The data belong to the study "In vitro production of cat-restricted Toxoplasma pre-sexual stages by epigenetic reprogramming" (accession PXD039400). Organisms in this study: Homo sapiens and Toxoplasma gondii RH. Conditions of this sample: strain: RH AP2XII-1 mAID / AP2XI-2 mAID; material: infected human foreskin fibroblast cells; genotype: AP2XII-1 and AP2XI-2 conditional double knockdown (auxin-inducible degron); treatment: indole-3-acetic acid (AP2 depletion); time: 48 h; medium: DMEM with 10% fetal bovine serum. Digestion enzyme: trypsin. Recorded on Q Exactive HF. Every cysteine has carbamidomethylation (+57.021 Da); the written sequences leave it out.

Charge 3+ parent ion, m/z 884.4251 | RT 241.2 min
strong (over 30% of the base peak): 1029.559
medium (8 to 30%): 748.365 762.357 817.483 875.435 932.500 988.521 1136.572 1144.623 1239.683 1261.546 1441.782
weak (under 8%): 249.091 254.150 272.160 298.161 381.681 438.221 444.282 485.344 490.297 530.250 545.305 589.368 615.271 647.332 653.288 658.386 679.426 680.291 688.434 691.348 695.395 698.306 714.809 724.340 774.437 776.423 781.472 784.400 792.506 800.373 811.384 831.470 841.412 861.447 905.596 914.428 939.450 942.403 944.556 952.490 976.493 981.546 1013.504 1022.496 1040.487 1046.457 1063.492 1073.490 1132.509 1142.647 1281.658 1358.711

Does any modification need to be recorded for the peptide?
Yes. Modification(s): oxidation on M2.

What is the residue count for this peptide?
It contains 23 residues.

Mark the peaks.
y4 490.30, y5 589.37, y6 688.43, y7 817.48, y8 932.50, y9 1029.56, y10 1142.65, y12 1358.71, y15++ 841.41, y20++ 1136.57, b2 249.09

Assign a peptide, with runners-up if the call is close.
TM(ox)MGLCIFHADSEIPDEVVTTIR (confidence 85%); else TMM(ox)GLCIFHADSEIPDEVVTTIR (confidence 10%)
Too few site-determining ions to place the modification firmly.

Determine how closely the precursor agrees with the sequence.
Calculated m/z 884.4220 implies an error of +3.5 ppm.

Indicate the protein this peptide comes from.
D-3-phosphoglycerate dehydrogenase (BN1205_091750, B9PNE7, Toxoplasma gondii), residues 560 to 582.

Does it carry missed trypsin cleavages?
Missed sites: 0.

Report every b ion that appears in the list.
b2.